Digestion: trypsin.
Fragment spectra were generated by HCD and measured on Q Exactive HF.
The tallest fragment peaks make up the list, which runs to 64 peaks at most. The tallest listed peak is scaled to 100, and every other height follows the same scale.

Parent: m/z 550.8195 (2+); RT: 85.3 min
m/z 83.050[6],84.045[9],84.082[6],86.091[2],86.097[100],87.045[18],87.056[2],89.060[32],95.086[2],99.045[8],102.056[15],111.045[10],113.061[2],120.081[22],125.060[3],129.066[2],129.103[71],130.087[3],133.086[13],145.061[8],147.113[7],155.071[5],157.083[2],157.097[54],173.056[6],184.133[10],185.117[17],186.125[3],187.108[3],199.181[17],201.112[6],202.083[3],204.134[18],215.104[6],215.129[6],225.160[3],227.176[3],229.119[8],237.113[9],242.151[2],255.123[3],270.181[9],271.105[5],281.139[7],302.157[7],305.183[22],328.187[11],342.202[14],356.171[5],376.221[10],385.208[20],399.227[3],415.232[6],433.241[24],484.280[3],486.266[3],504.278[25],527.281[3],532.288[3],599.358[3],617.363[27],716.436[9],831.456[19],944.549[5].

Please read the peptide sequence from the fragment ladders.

Given a precursor m/z of 550.8195 and a charge of 2+, the neutral mass equals 1099.624 Da.

y series (read from the C-terminus; start 19.018, water plus a proton):
y1 147.113: +128.095 = K
y2 204.134: +57.021 = G
y3 305.183: +101.049 = T
y4 376.221: +71.038 = A
y5 433.241: +57.020 = G
y6 504.278: +71.037 = A
y7 617.363: +113.085 = L/I
y8 716.436: +99.073 = V
y9 831.456: +115.020 = D
y10 944.549: +113.093 = L/I
Step from the last y ion to MH+: 156.08 = a gap consistent with R, or G + V

b-ion ladder, read starting at the N-terminus, from a single proton (1.007):
b? 157.097: +156.090 = a gap consistent with R, or G + V
b? 270.181: +113.084 = L/I
b? 385.208: +115.027 = D
b? 484.280: +99.072 = V

So far the sequence reads [gap 156.090]LDVLAGATGK, with masses in place of the unread parts. Read L as L or I.

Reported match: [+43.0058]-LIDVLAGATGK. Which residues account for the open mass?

[+43.0058]-L accounts for the 156.090 gap (calc. 156.090).
Peptide mass: 1099.624 Da (calculated).

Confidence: 90%
Fragment matches: 86.097 = immonium L/I, 129.103 = a1, 157.097 = b1, 617.363 = y7, 504.278 = y6, 433.241 = y5, 305.183 = y3, 385.208 = b3, 831.456 = y9, 204.134 = y2, 328.187 = int. IDV, 376.221 = y4, 716.436 = y8, 270.181 = b2, 229.119 = int. ID, 147.113 = y1, 415.232 = y5-H2O, 84.082 = immonium K-NH3, 215.104 = int. DV, 944.549 = y10, 187.108 = y2-NH3, 130.087 = y1-NH3, 599.358 = y7-H2O, 484.280 = b4, 186.125 = y2-H2O, 399.227 = int. DVLA, 486.266 = y6-H2O, 129.066 = int. AG, 242.151 = int. LAG